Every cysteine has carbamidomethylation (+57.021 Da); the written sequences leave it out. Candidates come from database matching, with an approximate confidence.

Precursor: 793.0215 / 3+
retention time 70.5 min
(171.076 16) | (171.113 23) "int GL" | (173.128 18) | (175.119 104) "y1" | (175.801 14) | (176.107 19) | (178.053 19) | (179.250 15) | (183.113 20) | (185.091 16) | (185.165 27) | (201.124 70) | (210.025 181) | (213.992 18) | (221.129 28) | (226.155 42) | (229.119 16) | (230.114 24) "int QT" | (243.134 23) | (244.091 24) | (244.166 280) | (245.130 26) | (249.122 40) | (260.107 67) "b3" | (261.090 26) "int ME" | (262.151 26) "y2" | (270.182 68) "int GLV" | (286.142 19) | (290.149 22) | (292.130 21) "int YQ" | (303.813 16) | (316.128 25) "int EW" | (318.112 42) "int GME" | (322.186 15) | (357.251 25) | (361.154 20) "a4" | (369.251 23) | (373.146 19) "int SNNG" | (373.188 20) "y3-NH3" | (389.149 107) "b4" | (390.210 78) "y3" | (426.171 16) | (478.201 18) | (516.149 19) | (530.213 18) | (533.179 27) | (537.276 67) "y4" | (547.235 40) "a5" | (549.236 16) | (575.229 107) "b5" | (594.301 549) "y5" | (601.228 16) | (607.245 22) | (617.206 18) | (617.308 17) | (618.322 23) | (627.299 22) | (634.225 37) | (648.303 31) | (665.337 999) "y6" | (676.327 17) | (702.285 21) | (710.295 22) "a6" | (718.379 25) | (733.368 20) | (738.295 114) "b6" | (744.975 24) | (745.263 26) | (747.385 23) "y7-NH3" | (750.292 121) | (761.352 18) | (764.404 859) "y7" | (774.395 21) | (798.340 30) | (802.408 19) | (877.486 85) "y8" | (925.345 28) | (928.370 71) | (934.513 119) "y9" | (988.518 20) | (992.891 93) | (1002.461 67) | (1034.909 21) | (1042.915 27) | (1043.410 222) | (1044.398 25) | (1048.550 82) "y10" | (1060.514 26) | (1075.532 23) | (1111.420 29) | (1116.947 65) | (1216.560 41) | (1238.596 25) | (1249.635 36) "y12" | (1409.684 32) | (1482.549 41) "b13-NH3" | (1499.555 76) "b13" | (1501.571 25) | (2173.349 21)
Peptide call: AGMEWYQTCSNNGLVAGFQSR with an M+1 precursor - strong
Elemental formula: C101H150N30O33S2
Calculated monoisotopic mass: 2375.0423 Da
Backbone bonds with an ion: 15 of 20
From protein: Dermatopontin (DPT, Q07507)
Organism: Homo sapiens
Order taken from the database: A1-M3, Q7-C9, S10-N11

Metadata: The sample analysed here came from Homo sapiens. Sample details: material: lung tissue; clinical group: adjacent non-malignant lung tissue; method: nanoLC-MS/MS, Q Exactive Plus, data-dependent, label-free. The protease used was trypsin. Fragmentation: HCD.